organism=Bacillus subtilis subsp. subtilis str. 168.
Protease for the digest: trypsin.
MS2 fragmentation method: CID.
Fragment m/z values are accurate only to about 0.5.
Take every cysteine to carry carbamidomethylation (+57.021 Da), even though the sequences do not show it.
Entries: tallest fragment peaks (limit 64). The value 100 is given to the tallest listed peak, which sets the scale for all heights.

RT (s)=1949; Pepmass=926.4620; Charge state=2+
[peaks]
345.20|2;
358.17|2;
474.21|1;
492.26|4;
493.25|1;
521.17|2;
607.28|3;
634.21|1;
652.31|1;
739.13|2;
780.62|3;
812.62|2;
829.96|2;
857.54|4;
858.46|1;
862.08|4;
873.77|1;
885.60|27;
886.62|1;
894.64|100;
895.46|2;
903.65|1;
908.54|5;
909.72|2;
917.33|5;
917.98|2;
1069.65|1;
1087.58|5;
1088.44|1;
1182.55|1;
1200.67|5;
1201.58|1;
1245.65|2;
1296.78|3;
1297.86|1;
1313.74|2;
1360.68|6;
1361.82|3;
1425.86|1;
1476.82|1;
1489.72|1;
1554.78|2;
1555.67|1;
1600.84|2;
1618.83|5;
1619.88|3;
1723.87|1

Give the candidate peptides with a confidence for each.
EVM(ox)YIIRPNIDEESK (very high)

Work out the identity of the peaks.
358.17: b3-H2O | 492.26: y4 | 493.25: y4 13C | 607.28: y5 | 652.31: b5 | 812.62: y13++ | 862.08: y14++ | 1087.58: y9 | 1088.44: y9 13C | 1200.67: y10 | 1201.58: y10 13C | 1245.65: b10 | 1296.78: y11-NH3 | 1297.86: y11-NH3 13C | 1360.68: b11 | 1361.82: b11 13C | 1489.72: b12 | 1600.84: b13-H2O | 1618.83: b13 | 1619.88: b13 13C

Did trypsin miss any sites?
Missed sites: 0.

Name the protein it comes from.
Small ribosomal subunit protein bS6 (rpsF, P21468), residues 5 to 19.